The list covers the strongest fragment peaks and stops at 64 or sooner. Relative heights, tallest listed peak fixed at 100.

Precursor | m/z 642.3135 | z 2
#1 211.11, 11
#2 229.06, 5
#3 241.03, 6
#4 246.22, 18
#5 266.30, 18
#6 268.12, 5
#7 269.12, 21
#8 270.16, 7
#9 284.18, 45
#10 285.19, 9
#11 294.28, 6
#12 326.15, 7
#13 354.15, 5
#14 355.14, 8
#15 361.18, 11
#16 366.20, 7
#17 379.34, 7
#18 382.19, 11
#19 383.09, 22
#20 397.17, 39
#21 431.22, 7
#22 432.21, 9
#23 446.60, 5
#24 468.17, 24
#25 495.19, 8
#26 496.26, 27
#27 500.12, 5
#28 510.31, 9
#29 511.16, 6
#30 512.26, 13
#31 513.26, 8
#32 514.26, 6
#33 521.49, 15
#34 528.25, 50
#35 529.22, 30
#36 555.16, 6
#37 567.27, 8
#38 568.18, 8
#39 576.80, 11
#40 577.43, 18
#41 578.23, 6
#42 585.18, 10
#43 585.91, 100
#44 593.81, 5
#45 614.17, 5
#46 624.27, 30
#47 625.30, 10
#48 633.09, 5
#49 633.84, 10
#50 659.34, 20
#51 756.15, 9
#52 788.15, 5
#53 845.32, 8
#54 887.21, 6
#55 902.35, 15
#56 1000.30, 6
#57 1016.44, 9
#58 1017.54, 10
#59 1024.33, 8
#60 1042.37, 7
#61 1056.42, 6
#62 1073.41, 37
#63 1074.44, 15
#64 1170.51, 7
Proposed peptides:
#1 IPGNGGEMPFHK (prob. 99%)
Chemical formula: C57H86N16O16S
Backbone bonds with an ion: 10 of 11
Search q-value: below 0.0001
Peaks accounted for:
* 284.18 = y2 +HK
* 431.22 = y3 +F
* 528.25 = y4 +P
* 659.34 = y5 +M
* 845.32 = y7 +GE
* 902.35 = y8 +G
* 1016.44 = y9 +N
* 1073.41 = y10 +G
* 1170.51 = y11 +P
* 585.91 = y11++
* 211.11 = b2 +IP
* 268.12 = b3 +G
* 382.19 = b4 +N
* 496.26 = b6 +GG
* 625.30 = b7 +E
* 1000.30 = b10 +MPF
* 510.31 = y4-H2O
* 1056.42 = y10-NH3
* 576.80 = y11-H2O++
* 354.15 = a4
* 1074.44 = y10 isotope

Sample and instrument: The sample derives from Bacillus subtilis subsp. subtilis NCIB 3610 = ATCC 6051 = DSM 10. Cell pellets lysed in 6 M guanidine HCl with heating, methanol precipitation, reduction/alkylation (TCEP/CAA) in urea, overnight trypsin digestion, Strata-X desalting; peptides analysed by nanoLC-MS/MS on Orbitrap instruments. Proteolytic enzyme: trypsin. The data were collected using HCD fragmentation. Fragment m/z values are accurate only to about 0.5.